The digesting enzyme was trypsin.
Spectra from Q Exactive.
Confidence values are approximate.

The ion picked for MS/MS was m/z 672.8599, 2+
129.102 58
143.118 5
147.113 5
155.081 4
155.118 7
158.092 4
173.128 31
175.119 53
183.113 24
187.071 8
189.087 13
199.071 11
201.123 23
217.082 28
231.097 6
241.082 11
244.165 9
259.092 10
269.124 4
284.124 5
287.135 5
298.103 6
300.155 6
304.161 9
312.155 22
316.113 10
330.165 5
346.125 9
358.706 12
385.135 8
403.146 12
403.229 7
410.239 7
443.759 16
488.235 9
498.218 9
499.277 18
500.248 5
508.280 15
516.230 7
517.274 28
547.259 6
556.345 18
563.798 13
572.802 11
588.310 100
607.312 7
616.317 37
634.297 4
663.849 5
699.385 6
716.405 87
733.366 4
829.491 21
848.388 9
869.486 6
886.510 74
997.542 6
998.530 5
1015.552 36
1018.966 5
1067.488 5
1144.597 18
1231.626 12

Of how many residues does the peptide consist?
12 residues long.

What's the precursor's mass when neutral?
1343.705 Da, obtained as 2 × (m/z − 1.00728).

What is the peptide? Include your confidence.
LSEEGLKANVER 99%

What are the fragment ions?
y1 175.12
y2 304.16
y3 403.23
y4 517.27
y5 588.31
y6 716.41
y6++ 358.71
y7 829.49
y8 886.51
y8++ 443.76
y9 1015.55
y9++ 508.28
y10 1144.60
y10++ 572.80
y11 1231.63
y11++ 616.32
b2 201.12
b3 330.17
b5 516.23
y1-NH3 158.09
y2-NH3 287.14
y4-NH3 500.25
y8-NH3 869.49
y9-H2O 997.54
y9-NH3 998.53
y9-H2O++ 499.28
y10-H2O++ 563.80
y11-H2O++ 607.31
b2-H2O 183.11
b3-H2O 312.16
b5-H2O 498.22
a2 173.13
a5 488.24
p-H2O++ 663.85
EG internal 187.07
SE-CO internal 189.09
SE-H2O internal 199.07
SE internal 217.08
EE-CO internal 231.10
EE-H2O internal 241.08
EE internal 259.09
EEG-H2O internal 298.10
EGL internal 300.16
EEG internal 316.11
SEE internal 346.13
SEEG internal 403.15

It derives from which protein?
60S ribosomal protein L13 (AA0117_g1586, A0A4Q4NY87, Alternaria alternata), residues 104 to 115; the same sequence is also encoded elsewhere (other genes: 1).